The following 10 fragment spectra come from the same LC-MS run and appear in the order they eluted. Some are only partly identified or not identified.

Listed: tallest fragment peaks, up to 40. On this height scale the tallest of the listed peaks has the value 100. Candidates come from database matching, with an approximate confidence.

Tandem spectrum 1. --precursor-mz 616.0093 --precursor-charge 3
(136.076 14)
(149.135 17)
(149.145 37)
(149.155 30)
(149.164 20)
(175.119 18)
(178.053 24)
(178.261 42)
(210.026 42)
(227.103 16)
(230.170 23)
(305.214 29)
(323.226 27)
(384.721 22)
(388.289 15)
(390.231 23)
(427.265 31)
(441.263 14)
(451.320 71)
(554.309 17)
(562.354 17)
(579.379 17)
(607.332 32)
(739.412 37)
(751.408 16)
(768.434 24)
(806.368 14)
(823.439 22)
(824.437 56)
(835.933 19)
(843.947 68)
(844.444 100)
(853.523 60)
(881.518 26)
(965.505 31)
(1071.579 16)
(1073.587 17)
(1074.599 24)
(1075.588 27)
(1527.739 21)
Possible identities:
- [TMTpro]-RGYSIPEC[Carbamidomethyl]QK[TMTpro]	0.99
Bond coverage: 5 of 9; Order not fixed by the main ion series: R1-S4, P6-E7
Assigned peaks: 136.076 [Imm-Y] | 305.214 [cleaved tag] | 384.721 [b4++] | 441.263 [b5++] | 451.320 [y1+] | 554.309 [b7++] | 562.354 [y2-NH3+] | 579.379 [y2+] | 739.412 [y3+] | 751.408 [b4-NH3+] | 768.434 [b4+] | 853.523 [a5+] | 881.518 [b5+] | 965.505 [y5+]

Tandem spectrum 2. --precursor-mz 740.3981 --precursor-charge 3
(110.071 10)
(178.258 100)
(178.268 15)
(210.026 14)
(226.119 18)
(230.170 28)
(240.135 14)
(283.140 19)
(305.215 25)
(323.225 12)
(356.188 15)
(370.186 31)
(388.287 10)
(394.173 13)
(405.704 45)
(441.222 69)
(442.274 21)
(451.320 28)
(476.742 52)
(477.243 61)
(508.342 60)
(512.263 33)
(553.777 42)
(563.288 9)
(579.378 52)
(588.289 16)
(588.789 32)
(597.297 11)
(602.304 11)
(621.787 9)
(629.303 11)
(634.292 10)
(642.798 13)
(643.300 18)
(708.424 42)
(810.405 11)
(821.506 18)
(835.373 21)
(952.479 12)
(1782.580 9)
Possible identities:
- [TMTpro]-HC[Carbamidomethyl]HAAAATC[Carbamidomethyl]ILEAGK[TMTpro] at M+1	0.99
Bond coverage: 13 of 14; Order not fixed by the main ion series: T8-C9
Assigned peaks: 110.071 [Imm-H] | 305.215 [cleaved tag] | 370.186 [b3++] | 405.704 [b4++] | 441.222 [b5++] | 442.274 [b1+] | 451.320 [y1+] | 476.742 [b6++] | 477.243 [b6++ isotope] | 508.342 [y2+] | 512.263 [b7++] | 553.777 [b8-H2O++] | 579.378 [y3+] | 602.304 [b2+] | 642.798 [b9++] | 643.300 [b9++ isotope] | 708.424 [y4+] | 810.405 [b4+] | 821.506 [y5+] | 952.479 [b6+]

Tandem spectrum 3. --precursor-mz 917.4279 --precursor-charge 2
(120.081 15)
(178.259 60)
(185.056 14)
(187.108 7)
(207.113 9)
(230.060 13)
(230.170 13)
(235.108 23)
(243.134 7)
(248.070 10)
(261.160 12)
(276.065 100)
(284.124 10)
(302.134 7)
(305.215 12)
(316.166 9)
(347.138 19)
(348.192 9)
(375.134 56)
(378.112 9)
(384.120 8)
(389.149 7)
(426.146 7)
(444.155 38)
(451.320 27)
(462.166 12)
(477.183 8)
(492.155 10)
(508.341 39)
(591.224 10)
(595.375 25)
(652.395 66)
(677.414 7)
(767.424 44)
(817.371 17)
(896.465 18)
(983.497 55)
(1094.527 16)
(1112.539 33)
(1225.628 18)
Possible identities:
- C[Carbamidomethyl]DVSFLESEDGSGK[TMTpro]	0.99
Bond coverage: 12 of 13; Order not fixed by the main ion series: C1-D2
Assigned peaks: 120.081 [Imm-F] | 187.108 [int(VS)] | 207.113 [int(SF-CO)] | 235.108 [int(SF)] | 243.134 [int(LE)] | 248.070 [a2+] | 261.160 [int(FL)] | 276.065 [b2+] | 284.124 [int(DVS-H2O)] | 302.134 [int(DVS)] | 305.215 [cleaved tag] | 347.138 [a3+] | 348.192 [int(SFL)] | 375.134 [b3+] | 444.155 [b4-H2O+] | 451.320 [y1+] | 462.166 [b4+] | 508.341 [y2+] | 591.224 [b5-H2O+] | 595.375 [y3+] | 652.395 [y4+] | 767.424 [y5+] | 896.465 [y6+] | 983.497 [y7+] | 1094.527 [y8-H2O+] | 1112.539 [y8+] | 1225.628 [y9+]

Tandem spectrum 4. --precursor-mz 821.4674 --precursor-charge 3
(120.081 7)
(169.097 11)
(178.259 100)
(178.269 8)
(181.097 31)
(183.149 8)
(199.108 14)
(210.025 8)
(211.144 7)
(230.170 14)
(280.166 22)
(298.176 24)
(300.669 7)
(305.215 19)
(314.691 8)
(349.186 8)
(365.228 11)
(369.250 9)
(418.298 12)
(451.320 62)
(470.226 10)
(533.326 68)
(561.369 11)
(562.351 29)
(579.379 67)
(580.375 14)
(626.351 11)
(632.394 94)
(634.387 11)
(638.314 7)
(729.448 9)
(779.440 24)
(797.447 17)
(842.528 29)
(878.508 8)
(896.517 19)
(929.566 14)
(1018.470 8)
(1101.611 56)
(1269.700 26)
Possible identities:
- [TMTpro]-LDVPISGDPAPTVVW[Dioxidation]QK[TMTpro]	0.90
Bond coverage: 12 of 16; Order not fixed by the main ion series: G7-D8, P9-A10, P11-V13
Assigned peaks: 169.097 [int(PA)] | 181.097 [int(PT-H2O)] | 183.149 [int(PI-CO)] | 199.108 [int(PT)] | 211.144 [int(PI)] | 280.166 [int(PIS-H2O)] | 298.176 [int(PIS)] | 305.215 [cleaved tag] | 418.298 [b1+] | 451.320 [y1+] | 470.226 [int(PISGD)] | 533.326 [b2+] | 561.369 [y2-H2O+] | 562.351 [y2-NH3+] | 579.379 [y2+] | 632.394 [b3+] | 729.448 [b4+] | 779.440 [y3-H2O+] | 797.447 [y3+] | 842.528 [b5+] | 878.508 [y4-H2O+] | 896.517 [y4+] | 929.566 [b6+] | 1101.611 [b8+] | 1269.700 [b10+]

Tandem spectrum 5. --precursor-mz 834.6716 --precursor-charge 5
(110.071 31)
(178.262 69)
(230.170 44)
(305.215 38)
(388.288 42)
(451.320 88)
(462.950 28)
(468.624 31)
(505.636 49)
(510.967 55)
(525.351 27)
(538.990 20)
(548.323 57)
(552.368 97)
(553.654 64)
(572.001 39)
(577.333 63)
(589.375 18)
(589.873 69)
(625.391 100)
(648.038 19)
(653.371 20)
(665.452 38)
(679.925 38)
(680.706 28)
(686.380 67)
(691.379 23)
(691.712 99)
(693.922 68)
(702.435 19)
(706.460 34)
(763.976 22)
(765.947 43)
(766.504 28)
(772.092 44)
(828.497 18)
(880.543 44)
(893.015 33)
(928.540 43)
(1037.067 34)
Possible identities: unidentified

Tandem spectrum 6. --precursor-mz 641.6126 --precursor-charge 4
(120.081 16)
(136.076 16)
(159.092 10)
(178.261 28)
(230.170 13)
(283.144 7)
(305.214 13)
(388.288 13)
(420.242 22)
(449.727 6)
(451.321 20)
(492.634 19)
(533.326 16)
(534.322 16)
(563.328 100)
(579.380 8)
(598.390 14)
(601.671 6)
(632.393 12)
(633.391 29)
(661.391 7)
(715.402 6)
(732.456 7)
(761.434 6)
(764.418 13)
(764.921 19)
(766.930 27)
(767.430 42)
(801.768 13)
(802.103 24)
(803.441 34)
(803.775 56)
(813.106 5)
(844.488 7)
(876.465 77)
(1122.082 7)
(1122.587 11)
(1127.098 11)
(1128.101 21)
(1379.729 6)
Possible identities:
- [TMTpro]-DIVEDPDK[TMTpro]FYIFK[TMTpro] with a sodium ion in place of a proton (+21.982 Da); the site is not settled	0.90
Assigned peaks: 120.081 [Imm-F] | 136.076 [Imm-Y] | 305.214 [cleaved tag] | 420.242 [b1+] | 451.321 [y1+] | 533.326 [b2+] | 563.328 [y8+++] | 598.390 [y2+] | 601.671 [y9+++] | 632.393 [b3+] | 715.402 [y12+++] | 761.434 [b4+] | 844.488 [y8++] | 876.465 [b5+]

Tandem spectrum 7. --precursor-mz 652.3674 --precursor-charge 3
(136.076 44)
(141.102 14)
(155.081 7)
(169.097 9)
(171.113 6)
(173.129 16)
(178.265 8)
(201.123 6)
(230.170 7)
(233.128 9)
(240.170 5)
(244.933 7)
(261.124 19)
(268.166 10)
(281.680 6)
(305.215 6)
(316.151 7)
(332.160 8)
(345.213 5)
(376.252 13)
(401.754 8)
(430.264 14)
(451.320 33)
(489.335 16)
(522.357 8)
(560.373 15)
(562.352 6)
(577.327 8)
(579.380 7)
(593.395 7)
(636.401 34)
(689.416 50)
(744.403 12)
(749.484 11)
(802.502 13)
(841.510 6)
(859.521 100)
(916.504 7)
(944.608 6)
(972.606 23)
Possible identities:
- TVDFLEAYPGILGQK[TMTpro]	0.90
Bond coverage: 6 of 14; Order not fixed by the main ion series: T1-V2, F4-I11
Assigned peaks: 136.076 [Imm-Y] | 173.129 [a2+] | 201.123 [b2+] | 268.166 [int(PGI)] | 281.680 [y2-NH3++] | 305.215 [cleaved tag] | 316.151 [b3+] | 332.160 [int(AYP)] | 451.320 [y1+] | 562.352 [y2-NH3+] | 579.380 [y2+] | 636.401 [y3+] | 749.484 [y4+]

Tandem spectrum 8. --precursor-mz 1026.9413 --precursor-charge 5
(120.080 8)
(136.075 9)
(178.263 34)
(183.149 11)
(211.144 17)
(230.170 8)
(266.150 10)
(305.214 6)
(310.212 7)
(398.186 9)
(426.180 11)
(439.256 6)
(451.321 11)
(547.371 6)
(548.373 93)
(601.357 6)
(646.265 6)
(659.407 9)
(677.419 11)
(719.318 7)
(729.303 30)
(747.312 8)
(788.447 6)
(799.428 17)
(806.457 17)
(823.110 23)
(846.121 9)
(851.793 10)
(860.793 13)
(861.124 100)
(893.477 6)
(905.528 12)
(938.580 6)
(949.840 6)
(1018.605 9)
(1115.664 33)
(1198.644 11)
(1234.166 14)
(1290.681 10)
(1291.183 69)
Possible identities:
- [TMTpro]-K[TMTpro]YEATLEK[TMTpro]C[Carbamidomethyl]C[Carbamidomethyl]AEANPPAC[Carbamidomethyl]YGTVLAEFQPLVEEPK[TMTpro] at M+1	0.80
- [TMTpro]-K[TMTpro]YEATLEK[TMTpro]C[Carbamidomethyl]C[Carbamidomethyl]AEANPPAC[Carbamidomethyl]YGTVLAEFQ[Deamidated]PLVEEPK[TMTpro]	0.10
Assigned peaks (first sequence): 120.080 [Imm-F] | 136.075 [Imm-Y] | 183.149 [int(PL-CO)] | 211.144 [int(PL)] | 266.150 [int(PPA)] | 305.214 [cleaved tag] | 310.212 [int(PLV)] | 426.180 [int(PPAC[Carbamidomethyl])] | 439.256 [int(PLVE)] | 451.321 [y1+] | 548.373 [y2+] | 601.357 [b5++] | 646.265 [int(PPAC[Carbamidomethyl]YG)] | 659.407 [y3-H2O+] | 677.419 [y3+] | 788.447 [y4-H2O+] | 799.428 [b12+++] | 806.457 [y4+] | 823.110 [b13+++] | 861.124 [b14+++] | 893.477 [b15+++] | 905.528 [y5+] | 938.580 [b8++] | 1018.605 [y6+] | 1115.664 [y7+] | 1198.644 [b12++] | 1234.166 [b13++] | 1291.183 [b14++]

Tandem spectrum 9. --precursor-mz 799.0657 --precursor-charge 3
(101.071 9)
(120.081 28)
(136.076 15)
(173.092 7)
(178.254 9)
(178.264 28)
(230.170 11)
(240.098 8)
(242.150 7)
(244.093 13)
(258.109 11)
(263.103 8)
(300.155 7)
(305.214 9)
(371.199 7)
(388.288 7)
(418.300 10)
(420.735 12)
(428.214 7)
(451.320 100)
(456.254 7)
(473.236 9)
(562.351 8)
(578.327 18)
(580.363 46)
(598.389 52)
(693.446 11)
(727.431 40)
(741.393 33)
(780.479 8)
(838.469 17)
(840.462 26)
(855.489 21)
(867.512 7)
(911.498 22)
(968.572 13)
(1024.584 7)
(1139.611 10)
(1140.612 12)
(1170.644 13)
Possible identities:
- ATSNVFAMFDQSQIQEFK[TMTpro]	0.90
Bond coverage: 7 of 17; Order not fixed by the main ion series: A1-T2, S3-V5, F6-Q13
Assigned peaks: 101.071 [Imm-Q] | 120.081 [Imm-F] | 173.092 [b2+] | 240.098 [int(QE-H2O)] | 242.150 [int(QI)] | 244.093 [int(DQ)] | 258.109 [int(QE)] | 263.103 [int(FD)] | 305.214 [cleaved tag] | 451.320 [y1+] | 473.236 [b5+] | 598.389 [y2+] | 727.431 [y3+] | 838.469 [y4-NH3+] | 855.489 [y4+] | 968.572 [y5+]

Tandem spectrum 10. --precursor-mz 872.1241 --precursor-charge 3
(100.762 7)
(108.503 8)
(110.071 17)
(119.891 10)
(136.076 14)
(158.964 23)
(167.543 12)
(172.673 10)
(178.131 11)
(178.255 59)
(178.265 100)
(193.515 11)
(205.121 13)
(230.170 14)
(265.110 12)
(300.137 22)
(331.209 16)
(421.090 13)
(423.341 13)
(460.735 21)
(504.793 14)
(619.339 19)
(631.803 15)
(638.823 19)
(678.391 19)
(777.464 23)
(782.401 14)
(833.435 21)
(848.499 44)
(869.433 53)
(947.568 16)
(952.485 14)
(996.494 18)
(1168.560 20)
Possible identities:
- [TMTpro]-Q[Deamidated]GQYSPMAIEEQVAVIYAGVR	0.50
- [TMTpro]-QGQ[Deamidated]YSPMAIEEQVAVIYAGVR	0.40
Assigned peaks (first sequence): 136.076 [Imm-Y] | 300.137 [int(PMA)] | 331.209 [y3+] | 619.339 [b3+] | 678.391 [y6+] | 777.464 [y7+] | 782.401 [b4+] | 848.499 [y8+] | 869.433 [b5+] | 947.568 [y9+] | 1168.560 [b8+]

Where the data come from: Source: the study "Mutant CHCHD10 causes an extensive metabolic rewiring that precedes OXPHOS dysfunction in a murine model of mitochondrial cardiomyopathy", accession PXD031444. This one is from Mus musculus. Conditions of this sample: material: heart. Digestion of the proteins employed trypsin. The fragmentation method was HCD, and the measurements were made on Orbitrap Fusion Lumos.